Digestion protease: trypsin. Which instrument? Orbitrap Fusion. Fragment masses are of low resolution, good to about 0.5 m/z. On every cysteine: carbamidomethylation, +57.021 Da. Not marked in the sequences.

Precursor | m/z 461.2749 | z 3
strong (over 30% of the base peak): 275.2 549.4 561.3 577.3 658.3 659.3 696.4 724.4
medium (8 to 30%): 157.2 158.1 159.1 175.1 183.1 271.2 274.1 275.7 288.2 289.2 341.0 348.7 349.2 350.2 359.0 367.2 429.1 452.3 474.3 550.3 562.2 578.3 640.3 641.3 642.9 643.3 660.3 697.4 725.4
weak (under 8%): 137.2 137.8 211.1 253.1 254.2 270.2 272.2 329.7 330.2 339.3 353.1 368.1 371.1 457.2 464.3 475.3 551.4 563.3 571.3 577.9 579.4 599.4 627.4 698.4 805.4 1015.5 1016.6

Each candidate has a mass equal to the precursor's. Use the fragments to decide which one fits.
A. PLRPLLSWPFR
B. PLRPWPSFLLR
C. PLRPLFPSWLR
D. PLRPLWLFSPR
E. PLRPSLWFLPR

The peptide is PLRPLFPSWLR (C).

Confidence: 0.99
Peaks accounted for: 175.1 is y1 +R; 288.2 is y2 +L; 474.3 is y3 +W; 561.3 is y4 +S; 658.3 is y5 +P; 329.7 is y5++; 805.4 is y6 +F; 1015.5 is y8 +PL; 643.3 is y10++ +LR; 429.1 is y10+++; 211.1 is b2 +PL; 367.2 is b3 +R; 464.3 is b4 +P; 577.3 is b5 +L; 289.2 is b5++; 724.4 is b6 +F; 157.2 is y1-H2O; 270.2 is y2-H2O; 271.2 is y2-NH3; 457.2 is y3-NH3; 640.3 is y5-H2O; 349.2 is b3-H2O; 183.1 is a2; 339.3 is a3; 159.1 is imm. W; 368.1 is b3 iso1; 475.3 is y3 iso1; 562.2 is y4 iso1; 659.3 is y5 iso1; 725.4 is b6 iso1